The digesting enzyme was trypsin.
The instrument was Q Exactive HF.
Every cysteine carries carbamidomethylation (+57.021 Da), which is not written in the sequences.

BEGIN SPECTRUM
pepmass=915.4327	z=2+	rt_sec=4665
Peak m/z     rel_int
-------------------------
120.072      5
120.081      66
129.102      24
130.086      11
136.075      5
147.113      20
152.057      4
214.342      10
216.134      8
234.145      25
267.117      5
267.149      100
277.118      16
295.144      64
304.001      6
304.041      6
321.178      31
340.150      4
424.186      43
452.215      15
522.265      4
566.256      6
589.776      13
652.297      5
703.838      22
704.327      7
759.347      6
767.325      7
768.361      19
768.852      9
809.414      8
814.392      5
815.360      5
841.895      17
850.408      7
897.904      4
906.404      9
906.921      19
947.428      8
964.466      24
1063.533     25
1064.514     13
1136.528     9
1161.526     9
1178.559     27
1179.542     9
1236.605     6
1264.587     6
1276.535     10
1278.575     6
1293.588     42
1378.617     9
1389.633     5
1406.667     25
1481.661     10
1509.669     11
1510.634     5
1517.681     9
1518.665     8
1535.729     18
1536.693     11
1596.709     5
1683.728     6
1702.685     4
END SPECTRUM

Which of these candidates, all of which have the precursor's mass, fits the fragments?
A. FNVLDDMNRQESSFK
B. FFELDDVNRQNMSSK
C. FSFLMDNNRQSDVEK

Candidate B. Matched b and y ions by option: 6 for A, 26 for B and 3 for C.

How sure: almost certain, 99%
Annotated peaks: 267.149 a2; 120.081 immonium F; 295.144 b2; 424.186 b3; 1293.588 y11; 321.178 y3; 1178.559 y10; 1406.667 y12; 1063.533 y9; 234.145 y2; 129.102 y1-H2O; 964.466 y8; 703.838 y12++; 147.113 y1; 768.361 y13++; 906.921 parent-NH3++; 1535.729 y13; 841.895 y14++; 277.118 internal FE; 452.215 y4; 589.776 y10++; 130.086 y1-NH3; 1509.669 b12; 1276.535 y11-NH3; 1378.617 b11; 1517.681 y13-H2O; 1136.528 b9; 1161.526 y10-NH3; 216.134 y2-H2O; 947.428 y8-NH3; 1518.665 y13-NH3; 767.325 b6; 850.408 y7; 759.347 y13-H2O++; 566.256 y5; 1264.587 b10; 1236.605 a10; 1683.728 b14; 1389.633 y12-NH3; 1596.709 b13; 652.297 b5